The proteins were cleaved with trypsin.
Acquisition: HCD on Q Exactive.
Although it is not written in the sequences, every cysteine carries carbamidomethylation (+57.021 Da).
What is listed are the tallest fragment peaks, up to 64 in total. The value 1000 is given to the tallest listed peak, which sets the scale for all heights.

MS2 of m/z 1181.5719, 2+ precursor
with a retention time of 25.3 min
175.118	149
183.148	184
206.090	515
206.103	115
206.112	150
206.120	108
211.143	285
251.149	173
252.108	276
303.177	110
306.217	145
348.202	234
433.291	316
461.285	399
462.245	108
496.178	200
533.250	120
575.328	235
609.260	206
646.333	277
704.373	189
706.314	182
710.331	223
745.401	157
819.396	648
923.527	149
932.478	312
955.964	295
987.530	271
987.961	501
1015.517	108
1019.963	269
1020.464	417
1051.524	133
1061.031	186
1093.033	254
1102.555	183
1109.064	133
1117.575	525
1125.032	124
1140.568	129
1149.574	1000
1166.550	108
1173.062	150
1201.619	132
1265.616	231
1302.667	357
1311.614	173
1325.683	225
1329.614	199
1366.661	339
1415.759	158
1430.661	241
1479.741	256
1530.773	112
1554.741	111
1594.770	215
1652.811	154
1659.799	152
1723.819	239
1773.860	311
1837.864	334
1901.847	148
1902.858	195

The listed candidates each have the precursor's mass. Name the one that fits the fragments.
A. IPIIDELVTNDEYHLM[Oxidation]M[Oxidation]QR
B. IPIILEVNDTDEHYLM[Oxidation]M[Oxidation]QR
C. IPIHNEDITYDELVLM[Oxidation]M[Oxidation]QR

It's C: IPIHNEDITYDELVLM[Oxidation]M[Oxidation]QR. b and y ions that find a matching peak: 7 for A, 7 for B and 18 for C.

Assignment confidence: firm, 99%
Ion assignments: 175.118 (y(1)); 183.148 (a(2)); 211.143 (b(2)); 303.177 (y(2)); 306.217 (b(3)-H2O); 348.202 (internal PIH); 433.291 (a(4)); 461.285 (b(4)); 462.245 (internal PIHN); 496.178 (internal HNED); 533.250 (y(4)-CH4SO); 575.328 (b(5)); 646.333 (y(5)-CH4SO); 704.373 (b(6)); 706.314 (internal PIHNED); 710.331 (y(5)); 745.401 (y(6)-CH4SO); 819.396 (b(7)); 932.478 (b(8)); 987.530 (y(8)-CH4SO); 987.961 (y(16)-CH4SO²⁺); 1015.517 (b(9)-H2O); 1019.963 (y(16)²⁺); 1020.464 (y(16)²⁺ 13C); 1051.524 (y(8)); 1093.033 (y(18)-CH4SO²⁺); 1102.555 (y(9)-CH4SO); 1125.032 (y(18)²⁺); 1149.574 (precursor-CH4SO²⁺); 1166.550 (y(9)); 1173.062 (precursor-NH3²⁺); 1265.616 (y(10)-CH4SO); 1311.614 (b(11)); 1329.614 (y(10)); 1366.661 (y(11)-CH4SO); 1430.661 (y(11)); 1479.741 (y(12)-CH4SO); 1594.770 (y(13)-CH4SO); 1652.811 (b(14)); 1723.819 (y(14)-CH4SO); 1837.864 (y(15)-CH4SO); 1901.847 (y(15)); 1902.858 (y(15) 13C)